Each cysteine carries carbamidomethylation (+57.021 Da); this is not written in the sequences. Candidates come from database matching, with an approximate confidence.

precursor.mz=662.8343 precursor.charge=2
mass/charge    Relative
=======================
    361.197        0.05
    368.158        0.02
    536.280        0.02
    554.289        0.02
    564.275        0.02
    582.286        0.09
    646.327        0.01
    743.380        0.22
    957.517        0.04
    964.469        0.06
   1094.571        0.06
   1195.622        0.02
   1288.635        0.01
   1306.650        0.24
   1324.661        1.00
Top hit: ETHK[hydroxyisobutyryl]PLGDWR
Reliability: 90%
Runners-up: none close
Monoisotopic mass: 1323.6571 Da
Precursor mass error: -2.3 ppm
Explained intensity: 86%
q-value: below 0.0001
Protein's organism: Mus musculus
Fragment ions: [(361.197, "y2"), (368.158, "b3"), (554.289, "a4"), (564.275, "b4-H2O"), (582.286, "b4"), (646.327, "y5"), (743.380, "y6"), (957.517, "y7"), (964.469, "b8"), (1094.571, "y8"), (1195.622, "y9"), (1324.661, "parent")]

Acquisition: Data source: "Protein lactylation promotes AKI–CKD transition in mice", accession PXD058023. Derived from Mus musculus. Sample conditions: material: kidney. Proteolysis was carried out with trypsin. Run on timsTOF Pro. Processing: isotope clusters collapsed and converted to charge 1; other peaks left as measured.